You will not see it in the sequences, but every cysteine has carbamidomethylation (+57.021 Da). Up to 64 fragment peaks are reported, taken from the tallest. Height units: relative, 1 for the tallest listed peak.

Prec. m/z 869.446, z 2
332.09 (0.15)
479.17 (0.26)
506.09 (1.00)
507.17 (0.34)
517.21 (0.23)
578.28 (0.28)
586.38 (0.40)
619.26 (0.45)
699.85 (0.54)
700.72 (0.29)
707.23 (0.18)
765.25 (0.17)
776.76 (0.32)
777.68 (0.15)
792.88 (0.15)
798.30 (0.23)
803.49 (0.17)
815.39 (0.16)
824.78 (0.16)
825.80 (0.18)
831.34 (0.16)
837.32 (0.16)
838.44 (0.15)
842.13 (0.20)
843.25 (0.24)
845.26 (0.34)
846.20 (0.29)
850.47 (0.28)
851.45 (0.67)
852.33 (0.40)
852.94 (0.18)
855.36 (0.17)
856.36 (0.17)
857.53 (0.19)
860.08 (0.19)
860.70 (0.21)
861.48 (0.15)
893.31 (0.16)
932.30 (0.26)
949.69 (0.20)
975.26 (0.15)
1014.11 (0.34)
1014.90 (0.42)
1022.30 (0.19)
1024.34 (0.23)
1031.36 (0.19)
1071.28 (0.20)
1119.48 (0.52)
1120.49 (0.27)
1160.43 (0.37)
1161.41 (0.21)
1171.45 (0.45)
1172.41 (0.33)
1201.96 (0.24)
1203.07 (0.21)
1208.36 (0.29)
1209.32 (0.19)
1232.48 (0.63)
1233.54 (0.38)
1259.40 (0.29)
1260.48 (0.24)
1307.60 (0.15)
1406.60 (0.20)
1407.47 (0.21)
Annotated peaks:
| m/z | ion |
|---|---|
| 332.09 | y3 |
| 479.17 | y4 |
| 578.28 | y5 |
| 707.23 | y6 |
| 893.31 | y8 |
| 1022.30 | y9 |
| 1119.48 | y10 |
| 1232.48 | y11 |
| 825.80 | y14++ |
| 506.09 | b4 |
| 619.26 | b5 |
| 845.26 | b7 |
| 932.30 | b8 |
| 1031.36 | b9 |
| 1160.43 | b10 |
| 1259.40 | b11 |
| 1406.60 | b12 |
| 507.17 | b4 isotope |
| 1120.49 | y10 isotope |
| 1161.41 | b10 isotope |
| 1233.54 | y11 isotope |
| 1260.48 | b11 isotope |
| 1407.47 | b12 isotope |
Peptide: SRFDLPESVEVFGQK
How sure: high, 99%
Modified residues: none
Elemental formula: C78H120N20O25
Intensity explained: 42%
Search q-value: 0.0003
Precursor neutral mass: 1736.877 Da

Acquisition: Peptides were generated by digestion with trypsin. Frag. method: CID. Fragment masses are of low resolution, good to about 0.5 m/z.